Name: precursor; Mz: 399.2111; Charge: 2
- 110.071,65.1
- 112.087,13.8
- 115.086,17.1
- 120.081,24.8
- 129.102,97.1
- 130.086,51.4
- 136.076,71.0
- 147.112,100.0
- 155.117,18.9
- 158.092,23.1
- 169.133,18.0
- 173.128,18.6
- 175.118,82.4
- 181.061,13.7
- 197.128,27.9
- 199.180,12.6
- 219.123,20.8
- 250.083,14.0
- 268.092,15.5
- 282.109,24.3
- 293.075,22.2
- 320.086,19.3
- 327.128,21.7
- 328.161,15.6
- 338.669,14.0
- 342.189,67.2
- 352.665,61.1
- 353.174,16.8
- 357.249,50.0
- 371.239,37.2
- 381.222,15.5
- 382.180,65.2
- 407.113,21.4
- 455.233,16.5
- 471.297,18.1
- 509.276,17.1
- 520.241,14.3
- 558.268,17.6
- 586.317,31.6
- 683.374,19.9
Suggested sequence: NPDNPLK
Assignment confidence: 99%
Error: -0.3 ppm; Share of listed intensity explained: 34%; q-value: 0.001; Neutral mass: 796.408 Da; Stretches of unproven order: P5-L6
Explained peaks:
- 110.071,65.1 unassigned
- 112.087,13.8 unassigned
- 115.086,17.1 unassigned
- 120.081,24.8 unassigned
- 129.102,97.1 y1-H2O+
- 130.086,51.4 y1-NH3+
- 136.076,71.0 unassigned
- 147.112,100.0 y1+
- 155.117,18.9 unassigned
- 158.092,23.1 unassigned
- 169.133,18.0 unassigned
- 173.128,18.6 unassigned
- 175.118,82.4 unassigned
- 181.061,13.7 unassigned
- 197.128,27.9 unassigned
- 199.180,12.6 unassigned
- 219.123,20.8 unassigned
- 250.083,14.0 unassigned
- 268.092,15.5 unassigned
- 282.109,24.3 unassigned
- 293.075,22.2 unassigned
- 320.086,19.3 unassigned
- 327.128,21.7 b3+
- 328.161,15.6 unassigned
- 338.669,14.0 unassigned
- 342.189,67.2 y6++
- 352.665,61.1 unassigned
- 353.174,16.8 unassigned
- 357.249,50.0 y3+
- 371.239,37.2 unassigned
- 381.222,15.5 unassigned
- 382.180,65.2 unassigned
- 407.113,21.4 unassigned
- 455.233,16.5 unassigned
- 471.297,18.1 unassigned
- 509.276,17.1 unassigned
- 520.241,14.3 unassigned
- 558.268,17.6 unassigned
- 586.317,31.6 y5+
- 683.374,19.9 y6+

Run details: The study covers Mus musculus and Rattus norvegicus. Experimental condition: material: brain plasma membrane-enriched fraction; genotype: TRPC1 knockout; treatment: affinity purification with anti-TRPC1 antibodies (1A+1B); extract: solubilised in ComplexioLyte CL-91. Cleavage enzyme: trypsin.